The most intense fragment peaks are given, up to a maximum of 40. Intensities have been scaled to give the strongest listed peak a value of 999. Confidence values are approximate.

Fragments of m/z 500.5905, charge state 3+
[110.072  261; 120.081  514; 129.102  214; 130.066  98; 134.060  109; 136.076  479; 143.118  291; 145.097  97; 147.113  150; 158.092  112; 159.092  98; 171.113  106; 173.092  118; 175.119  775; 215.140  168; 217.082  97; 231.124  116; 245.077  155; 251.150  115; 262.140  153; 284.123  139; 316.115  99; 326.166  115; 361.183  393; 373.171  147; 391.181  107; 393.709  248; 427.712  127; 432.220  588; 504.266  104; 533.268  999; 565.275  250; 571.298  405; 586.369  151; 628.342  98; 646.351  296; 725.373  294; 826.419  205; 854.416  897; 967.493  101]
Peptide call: WRVEPGELTAADR
ID confidence: confident
Chemical formula: C65H102N20O21
Explained intensity: 59%
Cleavages seen: 7 of 12
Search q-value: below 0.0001
Protein: 3-phosphoshikimate 1-carboxyvinyltransferase (aroA, Q0RD35)
Position in protein: 238-250
Observed mass: 1498.750 Da
Fragment matches: 145.097 TA-28 internal | 158.092 y1-17 | 159.092 imm W | 173.092 TA internal | 175.119 y1 | 215.140 LT internal | 284.123 EPG internal | 361.183 y3 | 427.712 b7^2 | 432.220 y4 | 533.268 y5 | 571.298 b4 | 628.342 y6-18 | 646.351 y6 | 725.373 b6 | 826.419 a7 | 854.416 b7 | 967.493 b8

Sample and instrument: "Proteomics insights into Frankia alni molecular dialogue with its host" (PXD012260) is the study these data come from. organism=Frankia alni ACN14a. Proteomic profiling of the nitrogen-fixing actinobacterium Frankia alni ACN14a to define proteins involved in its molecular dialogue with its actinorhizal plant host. The sample: strain: ACN14a. enzyme=trypsin. The instrument was Q Exactive.